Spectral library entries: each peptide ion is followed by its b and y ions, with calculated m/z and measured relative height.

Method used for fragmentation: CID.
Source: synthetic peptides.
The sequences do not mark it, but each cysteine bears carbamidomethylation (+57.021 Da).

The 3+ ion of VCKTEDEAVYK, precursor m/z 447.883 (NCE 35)
147.11 10 y1
245.13 10 b4++
260.11 50 b2
310.18 70 y2
367.16 50 b6++
409.24 70 y3
427.20 20 y7++
431.68 40 b7++
467.20 30 b8++
477.72 20 y8++
480.28 100 y4
516.74 20 b9++
541.77 340 y9++
609.32 60 y5
618.29 20 b5
621.79 999 y10++
724.35 40 y6
933.40 30 b8
954.44 20 y8
1032.47 10 b9

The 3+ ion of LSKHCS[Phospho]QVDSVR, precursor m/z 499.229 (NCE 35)
175.12 90 y1
201.12 60 b2
233.64 20 b4++
274.19 40 y2
288.16 10 y5++
313.66 40 b5++
329.22 30 b3
352.19 30 y6++
361.22 260 y3
397.16 30 b6++
461.19 999 b7++
466.28 260 b4
476.25 829 y4
510.72 80 b8++
515.70 60 y8++
568.23 150 b9++
575.31 330 y5
584.23 190 y9++
611.75 30 b10++
626.31 50 b5
648.28 320 y10++
661.28 20 b11++
691.80 420 y11++
703.37 130 y6
793.31 20 b6
870.37 10 y7

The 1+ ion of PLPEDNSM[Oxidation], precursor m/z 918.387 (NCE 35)
437.24 30 b4
482.16 20 y4
552.27 80 b5
666.31 30 b6
708.25 999 y6
753.34 40 b7
821.33 30 y7